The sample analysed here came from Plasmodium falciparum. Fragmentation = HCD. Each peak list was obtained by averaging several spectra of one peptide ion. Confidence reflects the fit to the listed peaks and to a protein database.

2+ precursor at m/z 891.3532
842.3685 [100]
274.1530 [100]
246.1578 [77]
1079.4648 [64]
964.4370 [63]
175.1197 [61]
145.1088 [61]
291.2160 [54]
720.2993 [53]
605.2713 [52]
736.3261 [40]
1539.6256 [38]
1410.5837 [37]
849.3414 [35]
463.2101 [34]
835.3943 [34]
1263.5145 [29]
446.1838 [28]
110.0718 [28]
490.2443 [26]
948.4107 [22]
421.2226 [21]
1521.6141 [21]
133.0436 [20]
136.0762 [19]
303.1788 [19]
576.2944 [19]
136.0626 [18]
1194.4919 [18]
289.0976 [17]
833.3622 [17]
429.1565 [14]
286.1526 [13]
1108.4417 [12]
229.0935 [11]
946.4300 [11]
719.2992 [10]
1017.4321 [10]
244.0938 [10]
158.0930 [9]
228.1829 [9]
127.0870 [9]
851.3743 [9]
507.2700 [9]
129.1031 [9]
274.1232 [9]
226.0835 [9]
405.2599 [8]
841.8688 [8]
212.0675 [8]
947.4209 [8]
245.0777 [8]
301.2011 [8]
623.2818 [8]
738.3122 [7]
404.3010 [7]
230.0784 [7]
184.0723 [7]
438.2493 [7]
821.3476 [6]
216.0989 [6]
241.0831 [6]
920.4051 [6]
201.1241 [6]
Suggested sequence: [+144.1021]-EFS[+79.9663]DDEVC[+57.0215]IC[+57.0215]QR, probability 0.99
Mods: an iTRAQ 4-plex tag on the N-terminus, phosphorylation on S3, carbamidomethylation on C8 and carbamidomethylation on C10
Calculated monoisotopic mass: 1780.6919 Da
Intensity explained: 74%
Residues the ladder does not order: none
Assigned peaks: immonium C(cam) at 133.0436 | intact tag at 145.1088 | y1-NH3 at 158.0930 | y1 at 175.1197 | int DE at 245.0777 | a1 at 246.1578 | int C[+57.0215]I at 274.1232 | b1 at 274.1530 | y2-NH3 at 286.1526 | int C[+57.0215]Q at 289.0976 | y2 at 303.1788 | b2 at 421.2226 | y3-NH3 at 446.1838 | y3 at 463.2101 | b3-H3PO4 at 490.2443 | y4 at 576.2944 | b4-H3PO4 at 605.2713 | y5-NH3 at 719.2992 | b5-H3PO4 at 720.2993 | y5 at 736.3261 | y6 at 835.3943 | p-H3PO4++ at 842.3685 | b6-H3PO4 at 849.3414 | y7-H2O at 946.4300 | y7-H2O isotope at 947.4209 | b7-H3PO4 at 948.4107 | y7 at 964.4370 | y8 at 1079.4648 | b8-H3PO4 at 1108.4417 | y9 at 1194.4919 | y10-H3PO4 at 1263.5145 | y11-H3PO4 at 1410.5837